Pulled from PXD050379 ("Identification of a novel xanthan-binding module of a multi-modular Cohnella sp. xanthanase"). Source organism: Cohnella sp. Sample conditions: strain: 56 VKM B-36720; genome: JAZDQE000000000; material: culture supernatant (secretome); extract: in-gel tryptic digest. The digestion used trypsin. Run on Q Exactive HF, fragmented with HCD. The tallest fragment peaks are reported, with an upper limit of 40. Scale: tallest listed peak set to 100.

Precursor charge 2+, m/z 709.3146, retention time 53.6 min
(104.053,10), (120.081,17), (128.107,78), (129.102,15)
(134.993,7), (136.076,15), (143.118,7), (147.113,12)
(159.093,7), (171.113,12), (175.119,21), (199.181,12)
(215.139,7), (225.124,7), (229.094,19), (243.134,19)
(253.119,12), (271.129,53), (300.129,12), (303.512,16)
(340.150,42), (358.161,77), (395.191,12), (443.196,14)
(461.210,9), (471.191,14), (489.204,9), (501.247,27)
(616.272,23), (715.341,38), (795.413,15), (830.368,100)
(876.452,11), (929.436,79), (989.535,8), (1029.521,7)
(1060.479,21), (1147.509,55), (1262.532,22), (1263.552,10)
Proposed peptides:
- (+42.01)-LDSMVDVDYYR | probable
Modified residues: acetylation on the N-terminus | Chemical formula: C62H92N14O22S | Bond coverage: 9 of 10 | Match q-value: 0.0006 | Order not fixed by the main ion series: none
Peak identities:
(104.053,10) "M immonium", (120.081,17) "?", (128.107,78) "a1", (129.102,15) "?"
(134.993,7) "?", (136.076,15) "Y immonium", (143.118,7) "?", (147.113,12) "?"
(159.093,7) "?", (171.113,12) "?", (175.119,21) "y1", (199.181,12) "?"
(215.139,7) "?", (225.124,7) "?", (229.094,19) "?", (243.134,19) "a2"
(253.119,12) "b2-18", (271.129,53) "b2", (300.129,12) "?", (303.512,16) "?"
(340.150,42) "b3-18", (358.161,77) "b3", (395.191,12) "?", (443.196,14) "?"
(461.210,9) "?", (471.191,14) "b4-18", (489.204,9) "b4", (501.247,27) "y3"
(616.272,23) "y4", (715.341,38) "y5", (795.413,15) "?", (830.368,100) "y6"
(876.452,11) "?", (929.436,79) "y7", (989.535,8) "?", (1029.521,7) "?"
(1060.479,21) "y8", (1147.509,55) "y9", (1262.532,22) "y10", (1263.552,10) "?"